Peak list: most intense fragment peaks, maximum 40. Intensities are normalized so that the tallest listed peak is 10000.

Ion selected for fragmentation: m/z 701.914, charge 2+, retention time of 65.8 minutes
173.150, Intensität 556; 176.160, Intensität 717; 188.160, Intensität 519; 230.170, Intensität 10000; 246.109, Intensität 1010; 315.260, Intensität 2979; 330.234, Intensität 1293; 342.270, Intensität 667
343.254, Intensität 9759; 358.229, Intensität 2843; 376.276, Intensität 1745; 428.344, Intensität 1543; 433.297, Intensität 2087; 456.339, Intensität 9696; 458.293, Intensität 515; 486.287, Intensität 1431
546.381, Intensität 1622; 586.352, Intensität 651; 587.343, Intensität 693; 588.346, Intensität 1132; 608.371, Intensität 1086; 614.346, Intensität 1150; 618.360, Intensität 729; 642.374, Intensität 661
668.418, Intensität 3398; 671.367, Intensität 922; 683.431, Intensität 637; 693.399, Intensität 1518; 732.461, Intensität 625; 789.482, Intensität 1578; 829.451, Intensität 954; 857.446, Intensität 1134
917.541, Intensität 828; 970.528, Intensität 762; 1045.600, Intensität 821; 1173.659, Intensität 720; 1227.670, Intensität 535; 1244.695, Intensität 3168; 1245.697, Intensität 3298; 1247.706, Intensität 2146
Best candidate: [TMT6plex]-QQQGWLGK[TMT6plex]
Confidence: 99%
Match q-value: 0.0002
Residues the ladder does not order: none
Marked peaks:
173.150, Intensität 556 = unknown; 176.160, Intensität 717 = unknown; 188.160, Intensität 519 = unknown; 230.170, Intensität 10000 = cleaved tag; 246.109, Intensität 1010 = unknown; 315.260, Intensität 2979 = unknown; 330.234, Intensität 1293 = a1; 342.270, Intensität 667 = unknown
343.254, Intensität 9759 = unknown; 358.229, Intensität 2843 = b1; 376.276, Intensität 1745 = y1; 428.344, Intensität 1543 = unknown; 433.297, Intensität 2087 = y2; 456.339, Intensität 9696 = unknown; 458.293, Intensität 515 = a2; 486.287, Intensität 1431 = b2
546.381, Intensität 1622 = y3; 586.352, Intensität 651 = a3; 587.343, Intensität 693 = unknown; 588.346, Intensität 1132 = unknown; 608.371, Intensität 1086 = unknown; 614.346, Intensität 1150 = b3; 618.360, Intensität 729 = unknown; 642.374, Intensität 661 = unknown
668.418, Intensität 3398 = unknown; 671.367, Intensität 922 = b4; 683.431, Intensität 637 = unknown; 693.399, Intensität 1518 = precursor-17^2; 732.461, Intensität 625 = y4; 789.482, Intensität 1578 = y5; 829.451, Intensität 954 = a5; 857.446, Intensität 1134 = b5
917.541, Intensität 828 = y6; 970.528, Intensität 762 = b6; 1045.600, Intensität 821 = y7; 1173.659, Intensität 720 = unknown; 1227.670, Intensität 535 = unknown; 1244.695, Intensität 3168 = unknown; 1245.697, Intensität 3298 = unknown; 1247.706, Intensität 2146 = unknown

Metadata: Derived from Synechococcus elongatus PCC 7942 = FACHB-805. Sample details: strain: PCC 7942; time: dusk; extract: insoluble pellet fraction. Digestion of the proteins employed trypsin. Spectra from Orbitrap Fusion Lumos, fragmentation method HCD.